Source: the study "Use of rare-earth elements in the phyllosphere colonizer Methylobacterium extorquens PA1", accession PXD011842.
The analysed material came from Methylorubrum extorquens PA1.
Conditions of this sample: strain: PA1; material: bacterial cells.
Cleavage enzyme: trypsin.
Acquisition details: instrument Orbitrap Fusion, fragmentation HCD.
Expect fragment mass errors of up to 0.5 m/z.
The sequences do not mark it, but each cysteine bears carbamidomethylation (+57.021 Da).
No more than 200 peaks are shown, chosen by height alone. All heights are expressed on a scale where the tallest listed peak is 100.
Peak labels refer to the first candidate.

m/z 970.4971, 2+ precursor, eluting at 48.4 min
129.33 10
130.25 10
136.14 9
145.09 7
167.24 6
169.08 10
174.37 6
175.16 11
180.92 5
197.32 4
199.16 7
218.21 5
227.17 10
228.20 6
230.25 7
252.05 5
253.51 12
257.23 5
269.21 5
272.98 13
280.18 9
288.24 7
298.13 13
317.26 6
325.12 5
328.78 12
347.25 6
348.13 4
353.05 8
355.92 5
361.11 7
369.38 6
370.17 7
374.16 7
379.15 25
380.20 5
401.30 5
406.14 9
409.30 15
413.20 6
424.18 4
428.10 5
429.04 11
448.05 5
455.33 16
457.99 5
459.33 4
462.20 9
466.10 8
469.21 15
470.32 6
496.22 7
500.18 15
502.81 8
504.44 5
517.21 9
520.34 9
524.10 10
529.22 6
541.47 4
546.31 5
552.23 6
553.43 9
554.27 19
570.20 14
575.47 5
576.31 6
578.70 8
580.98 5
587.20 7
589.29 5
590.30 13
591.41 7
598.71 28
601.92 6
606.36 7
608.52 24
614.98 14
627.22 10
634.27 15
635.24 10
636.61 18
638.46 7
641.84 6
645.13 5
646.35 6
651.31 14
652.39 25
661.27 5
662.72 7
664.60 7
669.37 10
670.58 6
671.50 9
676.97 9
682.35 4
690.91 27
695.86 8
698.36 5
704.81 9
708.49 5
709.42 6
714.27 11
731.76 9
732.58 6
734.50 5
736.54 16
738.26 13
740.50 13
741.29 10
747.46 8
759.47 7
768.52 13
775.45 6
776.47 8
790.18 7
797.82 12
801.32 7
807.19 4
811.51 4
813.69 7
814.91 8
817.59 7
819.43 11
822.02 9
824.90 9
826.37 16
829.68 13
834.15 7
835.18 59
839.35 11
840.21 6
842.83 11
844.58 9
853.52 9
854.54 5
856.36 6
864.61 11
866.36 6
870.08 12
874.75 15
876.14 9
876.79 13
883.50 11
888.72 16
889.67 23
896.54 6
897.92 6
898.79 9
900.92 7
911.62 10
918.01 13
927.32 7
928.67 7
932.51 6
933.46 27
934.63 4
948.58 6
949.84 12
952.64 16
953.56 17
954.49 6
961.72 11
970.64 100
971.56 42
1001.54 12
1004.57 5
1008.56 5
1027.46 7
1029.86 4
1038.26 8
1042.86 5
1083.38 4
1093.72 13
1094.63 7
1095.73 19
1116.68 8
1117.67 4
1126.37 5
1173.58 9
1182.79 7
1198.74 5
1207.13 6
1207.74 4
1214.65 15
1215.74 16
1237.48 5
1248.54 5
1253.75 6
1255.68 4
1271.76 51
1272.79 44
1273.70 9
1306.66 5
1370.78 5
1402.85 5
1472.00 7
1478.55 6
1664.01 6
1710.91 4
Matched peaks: 175.16 y1+, 347.25 y3+, 462.20 y4+, 590.30 y6+, 775.45 y8+, 933.46 y10+, 1004.57 y11+, 1214.65 y13+, 1271.76 y14+, 636.61 y14++, 1370.78 y15+, 145.09 b2+, 272.98 b3+, 370.17 b4+, 469.21 b5+, 570.20 b6+, 669.37 b7+, 889.67 y19-H2O++, 552.23 b6-H2O+, 553.43 b6-NH3+, 651.31 b7-H2O+, 652.39 b7-NH3+, 708.49 b8-H2O+, 709.42 b8-NH3+, 698.36 a8+, 961.72 precursor-H2O++, 470.32 b5+ iso1, 934.63 y10+ iso1, 1272.79 y14+ iso1
Leading candidate: SGQPVTVGPLAGTGQGADATR
Certainty: high, 99%
Modified residues: none
Molecular formula: C80H134N26O30
Calculated mass: 1938.9759 Da
Error: +1.9 ppm
Protein match: Putative oxidoreductase (Tat pathway signal) (TK0001_2478, A0A2N9APL4)
Residues: 408-428
Organism: Methylorubrum extorquens